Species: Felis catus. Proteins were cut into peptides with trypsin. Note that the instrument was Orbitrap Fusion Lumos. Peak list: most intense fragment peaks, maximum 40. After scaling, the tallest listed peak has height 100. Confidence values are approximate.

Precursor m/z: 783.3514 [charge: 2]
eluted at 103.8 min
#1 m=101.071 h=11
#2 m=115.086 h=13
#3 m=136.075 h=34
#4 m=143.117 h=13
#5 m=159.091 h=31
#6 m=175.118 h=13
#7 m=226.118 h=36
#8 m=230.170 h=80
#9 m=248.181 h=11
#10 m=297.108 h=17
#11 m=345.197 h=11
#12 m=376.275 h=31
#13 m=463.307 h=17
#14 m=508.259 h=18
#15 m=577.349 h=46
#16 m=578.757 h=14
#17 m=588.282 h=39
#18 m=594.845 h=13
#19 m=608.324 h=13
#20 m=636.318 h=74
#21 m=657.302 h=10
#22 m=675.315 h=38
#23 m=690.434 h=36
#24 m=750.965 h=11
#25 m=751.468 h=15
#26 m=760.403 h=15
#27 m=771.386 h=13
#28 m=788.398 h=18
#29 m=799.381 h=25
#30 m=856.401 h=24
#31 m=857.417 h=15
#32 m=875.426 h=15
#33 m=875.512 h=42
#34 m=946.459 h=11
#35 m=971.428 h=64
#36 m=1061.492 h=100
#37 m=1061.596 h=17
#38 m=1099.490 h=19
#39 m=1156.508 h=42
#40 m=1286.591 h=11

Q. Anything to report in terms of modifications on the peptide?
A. Yes, modified as follows: a TMT 6/10/11-plex tag on the N-terminus.

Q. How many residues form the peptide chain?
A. The peptide is 11 residues long.

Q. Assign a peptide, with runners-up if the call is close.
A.
- (+229.16)-DYQYGDQGIDY | very high

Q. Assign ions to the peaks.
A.
* 230.17 = whole tag
* 636.32 = b3
* 971.43 = b6
* 1156.51 = b8
* 136.08 = imm Y
* 799.38 = b4
* 856.40 = b5
* 1099.49 = b7
* 508.26 = b2
* 297.11 = y2
* 608.32 = a3
* 771.39 = a4
* 345.20 = b1
* 101.07 = imm Q
Apparently also in the isolation window: (+229.16)-GGEDSISADPQWGQLNSK(+229.16)/3 at m/z 783.07, with y1 376.28, y2 463.31, y3 577.35, b4 588.28, b5 675.32, y4 690.43, b6 788.40, b7 875.43, y6 875.51, b8 946.46, b9 1061.49, y7 1061.60